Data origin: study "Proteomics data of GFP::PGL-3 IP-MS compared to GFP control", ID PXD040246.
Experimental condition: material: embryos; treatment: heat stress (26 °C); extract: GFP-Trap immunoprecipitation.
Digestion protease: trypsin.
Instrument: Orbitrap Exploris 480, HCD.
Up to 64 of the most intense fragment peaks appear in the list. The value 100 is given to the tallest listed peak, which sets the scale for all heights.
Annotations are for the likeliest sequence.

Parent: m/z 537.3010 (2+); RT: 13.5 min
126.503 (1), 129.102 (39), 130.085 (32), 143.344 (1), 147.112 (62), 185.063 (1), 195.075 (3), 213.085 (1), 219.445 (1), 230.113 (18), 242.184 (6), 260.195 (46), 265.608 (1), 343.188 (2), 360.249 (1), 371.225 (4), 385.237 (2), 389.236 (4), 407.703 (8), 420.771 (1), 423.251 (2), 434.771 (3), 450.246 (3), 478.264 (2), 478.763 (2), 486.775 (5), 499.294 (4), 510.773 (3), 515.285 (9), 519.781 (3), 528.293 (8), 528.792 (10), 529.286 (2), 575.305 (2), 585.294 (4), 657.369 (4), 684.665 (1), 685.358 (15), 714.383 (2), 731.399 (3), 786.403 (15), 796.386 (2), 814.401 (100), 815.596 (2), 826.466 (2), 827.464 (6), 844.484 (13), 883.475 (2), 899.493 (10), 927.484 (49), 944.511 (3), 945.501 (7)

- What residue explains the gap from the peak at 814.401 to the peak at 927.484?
  The spacing comes out at 113.083. That corresponds to leucine or isoleucine (L/I), residue mass 113.084.

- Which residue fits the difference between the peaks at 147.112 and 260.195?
  A difference of 113.083 is observed; it matches leucine or isoleucine (L/I), residue mass 113.084.

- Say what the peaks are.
    129.102 y1-H2O
  130.085 y1-NH3
  147.112 y1
  213.085 b2-NH3
  230.113 b2
  242.184 y2-H2O
  260.195 y2
  371.225 y3-H2O
  389.236 y3
  407.703 b7++
  478.264 y8-NH3++
  478.763 y8-NH3++ isotope
  486.775 y8++
  499.294 b4
  528.293 prec-H2O++
  528.792 prec-H2O++ isotope
  575.305 y5
  685.358 b6
  731.399 y6
  786.403 a7
  796.386 b7-H2O
  814.401 b7
  826.466 y7-H2O
  827.464 y7-NH3
  844.484 y7
  899.493 a8
  927.484 b8

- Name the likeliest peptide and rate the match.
  * TQIRGEELK (very strong, 99%)

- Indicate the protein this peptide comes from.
  Vitellogenin-6 (vit-6, P18948), residues 1141 to 1149.

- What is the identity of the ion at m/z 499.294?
  At m/z 499.294 the ion is b4, which denotes the first 4 residues (TQIR), charge 1+.